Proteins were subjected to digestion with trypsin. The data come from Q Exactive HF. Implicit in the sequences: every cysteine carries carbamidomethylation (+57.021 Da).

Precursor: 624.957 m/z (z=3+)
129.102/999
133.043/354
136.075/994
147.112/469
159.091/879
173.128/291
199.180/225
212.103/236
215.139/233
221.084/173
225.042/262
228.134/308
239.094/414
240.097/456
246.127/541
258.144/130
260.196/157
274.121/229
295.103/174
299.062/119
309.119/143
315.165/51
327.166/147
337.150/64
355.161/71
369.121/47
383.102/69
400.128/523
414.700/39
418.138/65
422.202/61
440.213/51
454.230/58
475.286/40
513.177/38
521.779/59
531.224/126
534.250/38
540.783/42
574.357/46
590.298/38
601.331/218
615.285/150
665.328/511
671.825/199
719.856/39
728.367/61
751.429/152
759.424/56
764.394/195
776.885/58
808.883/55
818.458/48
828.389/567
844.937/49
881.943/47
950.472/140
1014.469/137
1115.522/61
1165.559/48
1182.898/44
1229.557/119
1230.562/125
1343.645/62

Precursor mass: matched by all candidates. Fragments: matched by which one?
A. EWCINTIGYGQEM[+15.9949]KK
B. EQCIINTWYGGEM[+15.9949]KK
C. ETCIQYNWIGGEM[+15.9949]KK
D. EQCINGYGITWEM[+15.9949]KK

It is B, EQCIINTWYGGEM[+15.9949]KK. Ion matches (b and y): 1 for A, 12 for B, 2 for C and 5 for D.

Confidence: almost certain, 99%
Annotation:
129.10,y1-H2O
133.04,imm C(cam)
136.08,imm Y
147.11,y1
159.09,imm W
228.13,internal IN
240.10,b2-H2O
246.13,internal CI-CO
274.12,internal CI
400.13,b3-H2O
414.70,y7²⁺
418.14,b3
531.22,b4
590.30,y5-H2O
601.33,y6-CH4SO
615.29,y10²⁺
665.33,y6
671.83,y11²⁺
719.86,y12-NH3²⁺
728.37,y12²⁺
764.39,y7-CH4SO
828.39,y7
950.47,y8-CH4SO
1014.47,y8
1115.52,y9
1165.56,y10-CH4SO
1229.56,y10
1230.56,y10+i